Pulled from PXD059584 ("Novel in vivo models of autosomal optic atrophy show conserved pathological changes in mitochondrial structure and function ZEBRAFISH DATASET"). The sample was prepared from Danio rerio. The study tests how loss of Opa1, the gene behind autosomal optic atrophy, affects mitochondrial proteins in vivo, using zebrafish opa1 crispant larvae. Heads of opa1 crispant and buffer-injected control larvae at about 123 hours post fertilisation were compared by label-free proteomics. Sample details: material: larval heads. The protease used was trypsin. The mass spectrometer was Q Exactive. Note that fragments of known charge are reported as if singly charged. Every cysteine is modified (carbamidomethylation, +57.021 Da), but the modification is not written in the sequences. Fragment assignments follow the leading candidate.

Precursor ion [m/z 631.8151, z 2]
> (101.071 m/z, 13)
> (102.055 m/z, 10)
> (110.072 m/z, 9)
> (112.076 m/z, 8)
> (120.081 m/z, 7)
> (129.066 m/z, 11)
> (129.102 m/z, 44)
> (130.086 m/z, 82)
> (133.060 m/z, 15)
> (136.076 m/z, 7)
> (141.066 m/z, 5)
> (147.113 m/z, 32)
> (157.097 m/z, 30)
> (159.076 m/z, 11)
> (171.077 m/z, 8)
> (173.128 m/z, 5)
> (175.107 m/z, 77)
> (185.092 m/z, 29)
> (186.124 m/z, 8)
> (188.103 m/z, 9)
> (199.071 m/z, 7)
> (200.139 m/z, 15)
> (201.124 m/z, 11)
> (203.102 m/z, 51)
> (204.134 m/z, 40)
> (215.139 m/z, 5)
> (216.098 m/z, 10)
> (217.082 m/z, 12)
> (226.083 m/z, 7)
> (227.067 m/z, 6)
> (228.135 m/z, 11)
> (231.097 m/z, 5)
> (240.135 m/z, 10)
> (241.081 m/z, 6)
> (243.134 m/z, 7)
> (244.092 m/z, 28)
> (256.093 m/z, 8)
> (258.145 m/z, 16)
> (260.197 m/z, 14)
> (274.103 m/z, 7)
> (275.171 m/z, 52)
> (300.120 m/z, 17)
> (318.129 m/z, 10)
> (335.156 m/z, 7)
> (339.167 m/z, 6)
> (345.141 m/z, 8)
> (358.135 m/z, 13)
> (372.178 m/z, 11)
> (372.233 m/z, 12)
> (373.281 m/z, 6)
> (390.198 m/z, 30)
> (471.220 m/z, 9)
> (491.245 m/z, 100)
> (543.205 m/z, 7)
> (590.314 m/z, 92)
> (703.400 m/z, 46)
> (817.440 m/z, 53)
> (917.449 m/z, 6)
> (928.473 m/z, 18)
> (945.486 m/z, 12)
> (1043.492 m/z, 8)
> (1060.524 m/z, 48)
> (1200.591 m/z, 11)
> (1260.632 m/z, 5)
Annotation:
* 147.113 = y1
* 204.134 = y2
* 275.171 = y3
* 390.198 = y4
* 491.245 = y5
* 590.314 = y6
* 703.400 = y7
* 817.440 = y8
* 1060.524 = y10
* 203.102 = b2
* 318.129 = b3
* 129.102 = y1-H2O
* 130.086 = y1-NH3
* 186.124 = y2-H2O
* 258.145 = y3-NH3
* 928.473 = y9-NH3
* 1043.492 = y10-NH3
* 185.092 = b2-H2O
* 300.120 = b3-H2O
* 543.205 = b5-NH3
* 175.107 = a2
* 129.066 = int AG
* 173.128 = int VT-CO
* 199.071 = int TD-H2O
* 200.139 = int NL-CO
* 201.124 = int VT
* 216.098 = int DQ-CO
* 217.082 = int TD
* 228.135 = int NL
* 244.092 = int DQ
* 345.141 = int TDQ
* 358.135 = int DQN
* 471.220 = int DQNL
* 101.071 = imm. Q
ID: TTDQNLVTDAGK (very high, 99%)
Modifications: none; Molecular formula: C51H87N15O22; Precursor mass error: +0.5 ppm; Explained intensity: 79%; Cleavages seen: 10 of 11; Protein's organism: Danio rerio; Measured neutral mass: 1261.616 Da